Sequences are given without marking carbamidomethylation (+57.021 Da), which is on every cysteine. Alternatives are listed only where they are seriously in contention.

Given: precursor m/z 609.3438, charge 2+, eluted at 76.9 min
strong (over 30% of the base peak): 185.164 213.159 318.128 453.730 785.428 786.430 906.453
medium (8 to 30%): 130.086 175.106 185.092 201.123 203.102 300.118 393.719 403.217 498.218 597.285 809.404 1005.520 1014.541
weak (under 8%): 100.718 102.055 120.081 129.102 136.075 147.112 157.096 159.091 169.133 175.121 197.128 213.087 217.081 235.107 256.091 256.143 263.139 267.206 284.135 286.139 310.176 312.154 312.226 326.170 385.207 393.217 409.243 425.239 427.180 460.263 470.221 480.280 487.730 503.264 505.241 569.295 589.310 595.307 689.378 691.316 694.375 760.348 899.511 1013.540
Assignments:
- 213.159: b2
- 906.453: y8
- 185.164: a2
- 453.730: y8^2
- 185.092: internal PD-CO
- 130.086: y1-NH3
- 597.285: internal PDVDAV
- 498.218: internal PDVDA
- 1005.520: y9
- 809.404: y7
- 694.375: y6
- 312.154: internal VPD
- 427.180: internal PDVD
- 136.075: imm. Y
- 312.226: b3
- 213.087: internal PD
- 147.112: y1
- 310.176: y2
- 503.264: y9^2
- 129.102: y1-H2O
- 480.280: y4
- 169.133: internal VP-CO
- 197.128: internal VP
- 595.307: y5
- 263.139: internal VY
- 286.139: internal VDA
- 425.239: internal LVPD
- 385.207: internal VDAV
- 409.243: y3
Possible peptides:
#1 VLVPDVDAVYK (very high, 99%)
PTMs: none
Molecular formula: C57H92N12O17
Theoretical neutral mass: 1216.6703 Da
Precursor mass error: +2.2 ppm
Share of listed intensity explained: 52%
Bond coverage: 9 of 10
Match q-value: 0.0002
Neutral mass: 1216.673 Da
Order not fixed by the main ion series: V1-L2
Likely interfering peptide: TTDIPVEVWR [z=2] - b2 203.102, b3 318.128, y3 460.263, y4 589.310, y6 785.428, y8 1013.540

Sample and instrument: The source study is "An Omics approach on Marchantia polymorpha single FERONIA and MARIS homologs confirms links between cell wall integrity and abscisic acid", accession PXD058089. In terms of species, the sample is from Marchantia polymorpha. Sample details: run type: fraction series; material: thallus with rhizoids; pooled conditions: Tak-1, Tak-2, Mpfer-1, Mpmri-1; extract: strong cation exchange fractionation; fraction: SCX fraction 6. Proteins were digested with trypsin. Mass spectrometer: Q Exactive Plus. Fragmentation method: HCD.